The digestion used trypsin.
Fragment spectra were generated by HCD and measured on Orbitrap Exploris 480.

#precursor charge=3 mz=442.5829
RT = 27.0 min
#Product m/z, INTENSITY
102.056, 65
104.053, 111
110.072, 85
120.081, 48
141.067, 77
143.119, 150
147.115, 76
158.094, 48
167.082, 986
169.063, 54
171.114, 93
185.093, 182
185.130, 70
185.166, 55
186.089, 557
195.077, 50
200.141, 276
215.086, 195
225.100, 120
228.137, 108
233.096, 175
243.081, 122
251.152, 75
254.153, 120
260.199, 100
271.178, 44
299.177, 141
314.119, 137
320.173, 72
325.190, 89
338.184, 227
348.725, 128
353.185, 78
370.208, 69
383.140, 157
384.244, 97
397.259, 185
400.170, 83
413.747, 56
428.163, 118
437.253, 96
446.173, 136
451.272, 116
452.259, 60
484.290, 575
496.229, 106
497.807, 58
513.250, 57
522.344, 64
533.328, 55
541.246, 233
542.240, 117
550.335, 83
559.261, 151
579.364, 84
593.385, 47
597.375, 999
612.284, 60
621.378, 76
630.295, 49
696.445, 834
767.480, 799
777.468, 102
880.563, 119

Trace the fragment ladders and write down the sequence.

Precursor m/z = 442.5829, charge = 3+, neutral mass = 1324.727 Da.

The y-ion series, read from the C-terminus, with a start of 19.018 (water plus a proton):
y1 147.115: +128.097 = K
y2 260.199: +113.084 = L/I
y3 397.259: +137.060 = H
y4 484.290: +87.031 = S
y5 597.375: +113.085 = L/I
y6 696.445: +99.070 = V
y7 767.480: +71.035 = A
y8 880.563: +113.083 = L/I
From the final y ion to the full peptide (MH+): 445.17 = an unresolved gap

Starting from a proton (1.007), the b series reads from the N-terminus:
b? 446.173: +445.166 = an unresolved gap
b? 559.261: +113.088 = L/I
b? 630.295: +71.034 = A

Partial sequence: [445.166]LAVLSHLK. I and L are not distinguished.

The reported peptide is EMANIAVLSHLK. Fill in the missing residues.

The gap of 445.166 is EMAN, calculated 445.163.
The peptide's calculated mass is 1324.717 Da.

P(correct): 99%
Fragment ions: a1+ (102.056); immonium M (104.053); immonium H (110.072); int AV-CO (143.119); y1+ (147.115); int AN-CO (158.094); int AV (171.114); int IA (185.130); int AN (186.089); int NI-CO (200.141); int SH (225.100); int NI (228.137); a2+ (233.096); b2-H2O+ (243.081); int HL (251.152); y2+ (260.199); b3-H2O+ (314.119); int LSH-H2O (320.173); int LSH (338.184); y6++ (348.725); int ANIA (370.208); y7++ (384.244); y3+ (397.259); b4-H2O+ (428.163); int VLSH (437.253); b4+ (446.173); int LSHL (451.272); y4+ (484.290); y9++ (497.807); y10++ (533.328); b5-H2O+ (541.246); b5+ (559.261); y5-H2O+ (579.364); y5+ (597.375); b6-H2O+ (612.284); b6+ (630.295); y6+ (696.445); y7+ (767.480); y8+ (880.563)